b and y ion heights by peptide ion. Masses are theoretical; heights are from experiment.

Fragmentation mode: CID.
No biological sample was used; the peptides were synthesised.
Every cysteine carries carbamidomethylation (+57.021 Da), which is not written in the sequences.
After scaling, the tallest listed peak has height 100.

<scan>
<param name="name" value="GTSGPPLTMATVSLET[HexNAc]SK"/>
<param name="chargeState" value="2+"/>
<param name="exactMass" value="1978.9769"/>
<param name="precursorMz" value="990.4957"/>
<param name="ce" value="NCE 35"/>
<mz>400.183 497.235 538.272 610.320 667.314 685.840 711.367 742.382 780.399 790.908 839.434 842.408 867.431 911.461 913.445 961.985 966.499 1014.492 1067.547 1113.561 1138.584 1200.593 1269.624 1313.677 1370.672 1442.720 1580.809 1677.862 1746.847</mz>
<y>3 2 7 34 12 2 18 3 16 2 66 33 100 5 21 3 17 11 50 75 27 12 26 14 40 24 8 5 2</y>
<label>"b5" "b6" "y3" "b7" "y4" "y11^2+" "b8" "y12^2+" "y5" "y13^2+" "y14^2+" "b9" "y6" "y16^2+" "b10" "y17^2+" "y7" "b11" "y8" "b12" "y9" "b13" "y10" "b14" "y11" "b15" "y13" "y14" "b16"</label>
</scan>

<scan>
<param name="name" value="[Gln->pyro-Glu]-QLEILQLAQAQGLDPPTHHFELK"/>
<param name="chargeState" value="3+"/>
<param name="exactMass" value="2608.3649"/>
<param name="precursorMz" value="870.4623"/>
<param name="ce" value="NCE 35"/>
<mz>260.197 354.166 456.240 467.250 504.767 536.308 553.293 580.334 667.349 673.367 695.859 708.393 759.889 795.407 810.426 821.477 859.436 892.514 894.955 911.473 951.497 969.010 1008.526 1015.526 1020.572 1037.539 1072.068 1091.609 1105.579 1111.074 1128.610 1175.595 1193.132 1219.668 1220.606 1232.137 1276.690 1389.774 1390.711</mz>
<y>1 14 1 41 2 2 93 32 4 3 20 10 6 35 3 39 7 9 100 1 95 1 15 96 2 2 100 15 51 1 7 5 1 1 3 2 4 3 3</y>
<label>"y2" "b3" "y7^2+" "b4" "y8^2+" "y4" "y9^2+" "b5" "y11^2+" "y5" "y12^2+" "b6" "y13^2+" "y14^2+" "y6" "b7" "y15^2+" "b8" "y16^2+" "y7" "y17^2+" "b18^2+" "y8" "y18^2+" "b9" "b19^2+" "y19^2+" "b10" "y9" "b20^2+" "y20^2+" "b21^2+" "y21^2+" "b11" "y10" "b22^2+" "b12" "b13" "y12"</label>
</scan>

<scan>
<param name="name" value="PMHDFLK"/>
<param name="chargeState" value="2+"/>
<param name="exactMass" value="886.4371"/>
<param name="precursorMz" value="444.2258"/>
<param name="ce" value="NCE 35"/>
<mz>147.113 229.101 260.197 314.631 330.179 366.159 395.699 407.265 481.186 522.292 628.255 659.351 741.339 790.392</mz>
<y>7 15 2 1 23 6 10 33 24 14 8 100 29 21</y>
<label>"y1" "b2" "y2" "b5^2+" "y5^2+" "b3" "y6^2+" "y3" "b4" "y4" "b5" "y5" "b6" "y6"</label>
</scan>

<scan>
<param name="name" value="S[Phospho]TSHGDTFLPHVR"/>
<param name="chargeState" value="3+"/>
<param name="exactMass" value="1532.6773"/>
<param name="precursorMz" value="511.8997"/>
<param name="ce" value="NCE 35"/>
<mz>175.119 206.127 254.653 269.053 274.187 275.586 311.195 333.100 384.729 411.246 435.253 457.158 492.767 493.144 508.299 521.277 550.166 562.226 589.807 621.383 630.756 633.323 665.193 680.290 683.847 766.240 768.452 913.309 1026.393</mz>
<y>15 9 100 1 15 3 18 2 8 27 42 13 16 18 31 4 1 6 22 21 4 7 12 6 2 5 1 40 11</y>
<label>"y1" "y3^2+" "y4^2+" "b2" "y2" "b5^2+" "y5^2+" "b6^2+" "y6^2+" "y3" "y7^2+" "b8^2+" "y8^2+" "b4" "y4" "y9^2+" "b5" "b10^2+" "y10^2+" "y5" "b11^2+" "y11^2+" "b6" "b12^2+" "y12^2+" "b7" "y6" "b8" "b9"</label>
</scan>

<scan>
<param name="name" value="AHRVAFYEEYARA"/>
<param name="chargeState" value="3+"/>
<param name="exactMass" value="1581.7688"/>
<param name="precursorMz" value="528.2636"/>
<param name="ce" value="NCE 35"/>
<mz>183.106 209.103 232.640 240.632 246.156 268.159 305.153 317.193 341.693 365.204 369.674 423.224 451.206 464.273 480.257 487.746 535.310 552.267 609.299 633.799 669.317 682.378 687.844 738.342 747.368 756.373 845.442 901.405 974.484 1048.473 1103.527</mz>
<y>7 6 2 7 17 11 2 33 33 6 6 95 20 13 79 89 19 80 100 29 17 49 26 63 8 5 32 15 7 5 2</y>
<label>"b3^2+" "b2" "b4^2+" "y4^2+" "y2" "b5^2+" "y5^2+" "y3" "b6^2+" "b3" "y6^2+" "b7^2+" "y7^2+" "b4" "y4" "b8^2+" "b5" "b9^2+" "y5" "b10^2+" "b11^2+" "b6" "y11^2+" "y6" "b12^2+" "y12^2+" "b7" "y7" "b8" "y8" "b9"</label>
</scan>

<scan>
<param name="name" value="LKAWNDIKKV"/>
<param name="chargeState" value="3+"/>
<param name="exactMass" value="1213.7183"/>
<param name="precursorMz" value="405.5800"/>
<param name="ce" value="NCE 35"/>
<mz>242.186 244.184 246.181 301.697 313.223 358.719 364.690 374.276 451.758 485.279 487.360 499.303 549.327 551.324 602.387 716.430 728.373</mz>
<y>10 34 4 2 4 3 3 9 10 1 100 1 10 28 2 2 11</y>
<label>"b2" "y4^2+" "y2" "y5^2+" "b3" "y6^2+" "b6^2+" "y3" "y7^2+" "b8^2+" "y4" "b4" "b9^2+" "y9^2+" "y5" "y6" "b6"</label>
</scan>

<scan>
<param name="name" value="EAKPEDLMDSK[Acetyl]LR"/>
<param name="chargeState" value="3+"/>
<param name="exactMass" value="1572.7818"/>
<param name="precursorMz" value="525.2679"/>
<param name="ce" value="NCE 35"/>
<mz>175.119 201.087 229.658 273.174 288.203 329.182 330.687 392.198 396.208 426.235 452.750 457.718 458.309 510.263 515.232 545.341 555.277 558.747 623.311 643.800 660.367 670.304 687.358 700.342 722.877 783.388 791.408 904.492 914.429 1116.488</mz>
<y>10 2 1 5 52 3 31 5 32 5 5 20 28 8 37 32 1 8 3 22 100 5 2 7 5 13 15 3 5 2</y>
<label>"y1" "b2" "y3^2+" "y4^2+" "y2" "b3" "y5^2+" "b7^2+" "y6^2+" "b4" "y7^2+" "b8^2+" "y3" "y8^2+" "b9^2+" "y4" "b5" "b10^2+" "y10^2+" "b11^2+" "y5" "b6" "y11^2+" "b12^2+" "y12^2+" "b7" "y6" "y7" "b8" "b10"</label>
</scan>

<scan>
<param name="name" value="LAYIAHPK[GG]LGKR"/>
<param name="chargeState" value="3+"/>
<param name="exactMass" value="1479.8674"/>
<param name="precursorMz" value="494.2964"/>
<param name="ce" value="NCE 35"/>
<mz>185.128 303.214 348.192 406.759 461.276 473.319 475.288 510.807 532.313 567.349 648.880 669.372 684.399 812.510</mz>
<y>5 2 3 4 2 1 8 13 1 10 100 1 10 1</y>
<label>"b2" "y2" "b3" "y6^2+" "b4" "y4" "y7^2+" "y8^2+" "b5" "y9^2+" "y10^2+" "b6" "y11^2+" "y6"</label>
</scan>

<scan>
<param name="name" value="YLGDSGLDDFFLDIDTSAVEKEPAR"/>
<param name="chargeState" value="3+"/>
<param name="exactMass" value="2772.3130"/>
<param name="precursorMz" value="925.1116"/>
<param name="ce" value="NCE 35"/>
<mz>277.155 343.209 449.203 472.251 536.235 544.291 593.257 600.346 601.804 658.346 706.341 715.860 729.389 772.402 821.368 828.457 845.936 899.495 976.984 986.527 1034.497 1083.463 1087.574 1091.039 1119.550 1163.066 1202.601 1220.579 1230.531 1249.090 1305.632 1315.685 1430.712 1458.642</mz>
<y>2 2 3 1 2 2 1 2 2 3 2 5 3 7 2 3 10 2 14 1 35 1 4 12 32 33 2 12 1 100 2 2 1 1</y>
<label>"b2" "y3" "b4" "y4" "b5" "y10^2+" "b6" "y5" "y11^2+" "y12^2+" "b7" "y13^2+" "y6" "y14^2+" "b8" "y7" "y15^2+" "y8" "y17^2+" "y9" "y18^2+" "b10" "y10" "y19^2+" "y20^2+" "y21^2+" "y11" "y22^2+" "b11" "y23^2+" "y24^2+" "y12" "y13" "b13"</label>
</scan>

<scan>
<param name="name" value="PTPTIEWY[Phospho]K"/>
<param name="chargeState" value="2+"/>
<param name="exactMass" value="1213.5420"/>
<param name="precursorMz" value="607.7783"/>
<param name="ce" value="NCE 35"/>
<mz>199.108 390.142 397.208 508.728 510.292 559.252 576.222 639.335 705.264 818.348 825.414 919.396 1016.449 1068.444 1117.497</mz>
<y>13 4 1 84 4 8 11 4 5 6 2 3 100 1 2</y>
<label>"b2" "y2" "b4" "y7^2+" "b5" "y8^2+" "y3" "b6" "y4" "y5" "b7" "y6" "y7" "b8" "y8"</label>
</scan>

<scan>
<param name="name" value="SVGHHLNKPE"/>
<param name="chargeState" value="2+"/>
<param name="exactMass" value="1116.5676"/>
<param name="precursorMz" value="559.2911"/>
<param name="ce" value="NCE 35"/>
<mz>187.108 245.113 259.627 316.169 369.201 373.208 381.188 437.238 466.241 485.764 487.251 515.775 518.247 600.335 631.331 737.394 745.374 873.469 874.453 931.474 970.522</mz>
<y>2 55 2 2 7 16 15 20 54 32 23 7 26 32 16 39 26 100 42 9 7</y>
<label>"b2" "y2" "b5^2+" "b6^2+" "y6^2+" "y3" "b4" "b8^2+" "y8^2+" "b9^2+" "y4" "y9^2+" "b5" "y5" "b6" "y6" "b7" "b8" "y7" "y8" "b9"</label>
</scan>

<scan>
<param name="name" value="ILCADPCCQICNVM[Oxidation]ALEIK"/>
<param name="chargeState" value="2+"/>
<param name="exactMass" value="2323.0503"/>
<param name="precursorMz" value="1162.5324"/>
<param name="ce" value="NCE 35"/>
<mz>387.206 389.239 458.243 502.324 573.361 603.815 720.396 819.464 830.354 876.401 933.507 969.433 990.384 1049.448 1093.538 1105.990 1118.443 1206.622 1231.527 1334.681 1391.557 1494.711 1505.600 1604.669 1654.742 1751.795 1822.741 1866.822 1935.825 1937.859</mz>
<y>5 6 1 7 29 3 24 9 7 59 23 4 7 28 55 5 16 19 30 10 9 15 6 24 4 100 7 15 19 5</y>
<label>"b3" "y3" "b4" "y4" "y5" "y10^2+" "y6" "y7" "b7" "y14^2+" "y8" "y16^2+" "b8" "y17^2+" "y9" "y18^2+" "b9" "y10" "b10" "y11" "b11" "y12" "b12" "b13" "y13" "y14" "b15" "y15" "b16" "y16"</label>
</scan>

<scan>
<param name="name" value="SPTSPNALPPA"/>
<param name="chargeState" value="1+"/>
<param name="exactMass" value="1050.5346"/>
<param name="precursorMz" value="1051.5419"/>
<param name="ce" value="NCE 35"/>
<mz>584.267 655.305 679.377 768.389 865.441 962.494</mz>
<y>3 6 5 100 3 16</y>
<label>"b6" "b7" "y7" "b8" "b9" "b10"</label>
</scan>